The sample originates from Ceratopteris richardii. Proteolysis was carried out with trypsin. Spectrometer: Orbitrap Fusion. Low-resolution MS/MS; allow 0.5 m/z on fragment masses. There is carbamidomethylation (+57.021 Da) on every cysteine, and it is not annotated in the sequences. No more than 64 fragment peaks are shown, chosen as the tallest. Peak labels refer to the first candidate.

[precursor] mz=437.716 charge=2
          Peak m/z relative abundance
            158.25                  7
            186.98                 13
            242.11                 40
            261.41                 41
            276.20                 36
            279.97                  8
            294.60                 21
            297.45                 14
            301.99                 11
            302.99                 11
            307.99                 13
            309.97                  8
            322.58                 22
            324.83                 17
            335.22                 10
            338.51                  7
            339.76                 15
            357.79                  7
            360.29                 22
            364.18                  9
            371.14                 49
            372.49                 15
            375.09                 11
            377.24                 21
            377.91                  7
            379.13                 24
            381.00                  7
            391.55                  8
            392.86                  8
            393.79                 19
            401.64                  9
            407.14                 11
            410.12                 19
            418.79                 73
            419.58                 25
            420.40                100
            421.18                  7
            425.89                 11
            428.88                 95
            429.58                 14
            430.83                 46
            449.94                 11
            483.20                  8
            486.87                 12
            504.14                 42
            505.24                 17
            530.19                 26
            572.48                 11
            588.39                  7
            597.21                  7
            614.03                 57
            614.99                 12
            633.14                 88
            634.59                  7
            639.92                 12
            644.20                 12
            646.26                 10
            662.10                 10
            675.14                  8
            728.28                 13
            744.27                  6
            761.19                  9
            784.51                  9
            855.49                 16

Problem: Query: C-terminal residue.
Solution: It is lysine (K).

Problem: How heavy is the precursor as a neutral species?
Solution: Using (m/z − 1.00728) × 2, the mass is 873.417 Da.

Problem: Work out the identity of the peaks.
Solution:
504.14  y5
633.14  y6
761.19  y7
381.00  y7^2+
242.11  b2
371.14  b3
614.03  b6
728.28  b7
744.27  y7-NH3
410.12  b4-H2O
597.21  b6-NH3
428.88  prec-H2O^2+
505.24  y5 13C
614.99  b6 13C

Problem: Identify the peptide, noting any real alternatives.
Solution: LQEGADNK (very likely)